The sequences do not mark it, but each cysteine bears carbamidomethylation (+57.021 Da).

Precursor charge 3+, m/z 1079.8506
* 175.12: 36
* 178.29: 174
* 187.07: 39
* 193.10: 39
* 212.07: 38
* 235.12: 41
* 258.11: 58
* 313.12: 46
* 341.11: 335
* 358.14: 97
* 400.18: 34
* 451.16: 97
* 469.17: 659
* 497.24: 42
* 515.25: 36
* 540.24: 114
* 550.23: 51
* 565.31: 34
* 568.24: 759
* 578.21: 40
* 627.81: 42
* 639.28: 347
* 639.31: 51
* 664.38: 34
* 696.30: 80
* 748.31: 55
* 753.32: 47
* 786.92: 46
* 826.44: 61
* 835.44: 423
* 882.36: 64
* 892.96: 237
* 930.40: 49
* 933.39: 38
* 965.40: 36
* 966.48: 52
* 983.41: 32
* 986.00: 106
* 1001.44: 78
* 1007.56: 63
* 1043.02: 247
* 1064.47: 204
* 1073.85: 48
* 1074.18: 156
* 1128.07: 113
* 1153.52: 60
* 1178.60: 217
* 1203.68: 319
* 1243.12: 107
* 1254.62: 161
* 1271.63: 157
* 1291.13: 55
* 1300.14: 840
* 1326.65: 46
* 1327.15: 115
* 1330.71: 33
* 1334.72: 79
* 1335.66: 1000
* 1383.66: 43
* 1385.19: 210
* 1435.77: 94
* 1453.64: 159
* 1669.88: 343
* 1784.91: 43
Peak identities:
  175.12 y1
  187.07 int(GE)
  212.07 b3
  235.12 int(PH)
  258.11 int(EQ)
  313.12 a4
  341.11 b4
  451.16 b5-H2O
  469.17 b5
  540.24 a6
  550.23 b6-H2O
  565.31 y5
  568.24 b6
  639.28 b7
  664.38 y6
  696.30 b8
  753.32 b9
  786.92 y14²⁺
  826.44 y15-H2O²⁺
  835.44 y15²⁺
  882.36 b10
  892.96 y16²⁺
  965.40 b11-H2O
  983.41 b11
  986.00 y17²⁺
  1007.56 y9
  1043.02 y18²⁺
  1064.47 b12-H2O
  1073.85 precursor-H2O³⁺
  1074.18 precursor-NH3³⁺
  1128.07 y20²⁺
  1153.52 b13
  1178.60 y21²⁺
  1203.68 y11
  1243.12 y22²⁺
  1271.63 y23²⁺
  1291.13 y24-H2O²⁺
  1300.14 y24²⁺
  1326.65 y25-H2O²⁺
  1327.15 y25-NH3²⁺
  1334.72 y12
  1335.66 y25²⁺
  1385.19 y26²⁺
  1435.77 y13
  1453.64 b15
  1669.88 y15
  1784.91 y16
Candidate sequences:
* GD[-18.0106]GEQVAGGETVANWDPHTMPVITEVSGFVR [favoured, 65%]
* GDGE[-18.0106]QVAGGETVANWDPHTMPVITEVSGFVR [outside chance, 20%]
Taxon: Escherichia coli
Neutral mass: 3236.530 Da

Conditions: The biological material was derived from Escherichia coli. Whole-cell cross-linking of E. coli, RpoB pull-down, digestion, peptide size-exclusion chromatography fractionation; LC-MS/MS on Orbitrap Fusion Lumos. Sample details: fraction: peptide SEC fraction 6. The peptides come from proteins digested with trypsin. Which instrument and fragmentation? Orbitrap Fusion Lumos and HCD.